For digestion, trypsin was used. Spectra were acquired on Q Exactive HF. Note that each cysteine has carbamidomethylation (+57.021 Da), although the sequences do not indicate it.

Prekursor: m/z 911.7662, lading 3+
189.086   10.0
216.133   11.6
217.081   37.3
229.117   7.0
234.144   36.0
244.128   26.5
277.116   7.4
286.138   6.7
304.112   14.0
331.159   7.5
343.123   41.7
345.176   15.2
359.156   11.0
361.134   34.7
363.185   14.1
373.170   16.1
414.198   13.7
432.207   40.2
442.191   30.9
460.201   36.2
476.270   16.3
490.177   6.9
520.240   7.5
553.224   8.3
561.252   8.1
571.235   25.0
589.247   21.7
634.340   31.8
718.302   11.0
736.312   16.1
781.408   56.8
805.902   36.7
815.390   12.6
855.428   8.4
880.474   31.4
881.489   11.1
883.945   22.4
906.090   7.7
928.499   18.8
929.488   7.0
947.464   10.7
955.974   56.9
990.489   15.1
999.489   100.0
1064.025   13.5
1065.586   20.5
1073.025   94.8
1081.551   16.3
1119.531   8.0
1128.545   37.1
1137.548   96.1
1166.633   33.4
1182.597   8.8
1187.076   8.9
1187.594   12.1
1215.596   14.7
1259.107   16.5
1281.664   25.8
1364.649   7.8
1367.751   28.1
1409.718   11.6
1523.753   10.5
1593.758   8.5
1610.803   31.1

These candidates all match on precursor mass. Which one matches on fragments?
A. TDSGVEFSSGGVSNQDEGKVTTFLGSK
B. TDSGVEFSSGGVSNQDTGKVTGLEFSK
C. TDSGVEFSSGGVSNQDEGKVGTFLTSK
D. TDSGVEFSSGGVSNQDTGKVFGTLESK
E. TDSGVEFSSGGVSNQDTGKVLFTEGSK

Option D: TDSGVEFSSGGVSNQDTGKVFGTLESK. The counts of b and y ions that match are 22 for A, 25 for B, 22 for C, 28 for D and 25 for E.

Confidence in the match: 0.99
Ions assigned:
189.086	a2
216.133	y2-H2O
217.081	b2
229.117	int. VE
234.144	y2
244.128	int. SGV
277.116	int. EF
286.138	int. GVE
304.112	b3
343.123	b4-H2O
345.176	y3-H2O
359.156	int. DSGV
361.134	b4
363.185	y3
373.170	int. SGVE
432.207	a5
442.191	b5-H2O
460.201	b5
476.270	y4
561.252	a6
571.235	b6-H2O
589.247	b6
634.340	y6
718.302	b7-H2O
736.312	b7
781.408	y7
805.902	y15++
855.428	y16++
880.474	y8
883.945	y17++
906.090	prec-NH3+++
947.464	y19-NH3++
955.974	y19++
990.489	y20-H2O++
999.489	y20++
1064.025	y21-H2O++
1065.586	y10
1073.025	y21++
1128.545	y22-H2O++
1137.548	y22++
1166.633	y11
1187.076	y23++
1215.596	y24++
1259.107	y25++
1281.664	y12
1409.718	y13
1523.753	y14
1593.758	y15-NH3
1610.803	y15